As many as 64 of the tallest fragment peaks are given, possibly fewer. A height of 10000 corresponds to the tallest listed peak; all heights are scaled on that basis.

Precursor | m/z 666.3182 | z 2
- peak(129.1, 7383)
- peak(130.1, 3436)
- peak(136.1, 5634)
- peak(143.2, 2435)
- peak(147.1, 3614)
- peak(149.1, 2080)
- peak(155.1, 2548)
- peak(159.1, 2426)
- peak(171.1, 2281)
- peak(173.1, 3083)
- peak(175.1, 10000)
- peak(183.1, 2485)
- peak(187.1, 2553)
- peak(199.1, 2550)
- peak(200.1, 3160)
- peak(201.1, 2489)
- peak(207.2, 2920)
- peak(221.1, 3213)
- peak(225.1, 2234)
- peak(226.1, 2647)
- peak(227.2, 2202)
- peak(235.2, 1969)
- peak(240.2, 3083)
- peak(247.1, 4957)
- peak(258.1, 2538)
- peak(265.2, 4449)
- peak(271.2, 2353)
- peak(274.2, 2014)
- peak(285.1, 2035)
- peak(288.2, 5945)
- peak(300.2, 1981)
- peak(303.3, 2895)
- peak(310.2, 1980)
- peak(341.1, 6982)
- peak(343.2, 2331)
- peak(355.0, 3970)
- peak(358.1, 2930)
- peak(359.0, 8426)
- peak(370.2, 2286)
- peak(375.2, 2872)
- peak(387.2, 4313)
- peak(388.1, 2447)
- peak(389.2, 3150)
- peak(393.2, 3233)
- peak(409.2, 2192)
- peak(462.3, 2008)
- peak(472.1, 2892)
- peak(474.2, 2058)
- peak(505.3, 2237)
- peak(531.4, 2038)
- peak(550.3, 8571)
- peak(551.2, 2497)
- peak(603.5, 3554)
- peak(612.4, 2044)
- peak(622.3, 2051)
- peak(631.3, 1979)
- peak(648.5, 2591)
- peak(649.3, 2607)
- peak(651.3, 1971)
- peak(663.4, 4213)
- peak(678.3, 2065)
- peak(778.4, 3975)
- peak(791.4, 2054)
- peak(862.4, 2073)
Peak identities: 175.1 [y1 +R], 288.2 [y2 +L], 387.2 [y3 +V], 550.3 [y4 +Y], 663.4 [y5 +L], 778.4 [y6 +D], 271.2 [y2-NH3], 370.2 [y3-NH3], 651.3 [b5-H2O], 265.2 [a2], 136.1 [immonium Y], 551.2 [y4 isotope]
Interpretation: EYNM(ox)DLYVLR (99%)
Formula: C59H90N14O19S; Precursor mass error: -0.7 ppm; Matched intensity: 27%; Cleavages seen: 6 of 9; From protein: Membrane-associated guanylate kinase, WW and PDZ domain-containing protein 1 (Magi1, Q6RHR9); Location: 1151-1160; Protein's organism: Mus musculus; Neutral mass: 1330.622 Da

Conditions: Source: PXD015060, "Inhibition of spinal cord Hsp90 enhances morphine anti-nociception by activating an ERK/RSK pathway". Origin (species): Mus musculus. Recorded for this sample: material: spinal cord lysate; extract: SDS-PAGE gel slice, in-gel trypsin digest. Instrument | Orbitrap Fusion Lumos. Fragment tolerance: 0.5 m/z.